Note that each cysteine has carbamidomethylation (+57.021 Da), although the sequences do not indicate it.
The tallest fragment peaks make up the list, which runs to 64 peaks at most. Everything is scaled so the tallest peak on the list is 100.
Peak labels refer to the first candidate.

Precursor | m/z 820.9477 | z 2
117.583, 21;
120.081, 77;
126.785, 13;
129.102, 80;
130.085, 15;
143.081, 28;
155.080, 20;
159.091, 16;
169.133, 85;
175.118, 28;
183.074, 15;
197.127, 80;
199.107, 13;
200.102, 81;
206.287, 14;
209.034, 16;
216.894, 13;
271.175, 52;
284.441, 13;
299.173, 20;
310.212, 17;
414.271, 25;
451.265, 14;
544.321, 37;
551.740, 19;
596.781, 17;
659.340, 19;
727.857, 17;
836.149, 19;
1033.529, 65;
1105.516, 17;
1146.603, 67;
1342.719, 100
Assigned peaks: 143.081: b2 | 175.118: y1 | 200.102: b3 | 271.175: a4 | 299.173: b4 | 310.212: internal PVL | 544.321: y5 | 659.340: y6 | 1033.529: y10 | 1146.603: y11 | 1342.719: y13
Peptide matches:
1) AAGVPVLSSTVDIANAR, confident
Error: -5.2 ppm
Matched intensity: 45%
Cleavages seen: 8 of 16
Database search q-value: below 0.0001
Protein: Putative Oxidoreductase, Gfo/Idh/MocA family (NITMOv2_3534, A0A0K2GG66)
Protein positions: 183-199
Protein's organism: Nitrospira moscoviensis
Residues whose order the peaks leave open: P5-V6, S8-V11, I13-A16

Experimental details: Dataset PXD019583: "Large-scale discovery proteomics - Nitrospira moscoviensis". The specimen is from Nitrospira moscoviensis. Recorded for this sample: run type: fraction series; strain: M-1; genome: NZ_CP011801.1; material: cells; medium: NOB mineral salts medium with nitrite; setting: membrane bioreactor, steady state; extract: soluble protein fraction, high pH reversed-phase fractionated; fraction: high pH fraction 6. Digestion protease: trypsin. The instrument in this experiment was Q Exactive.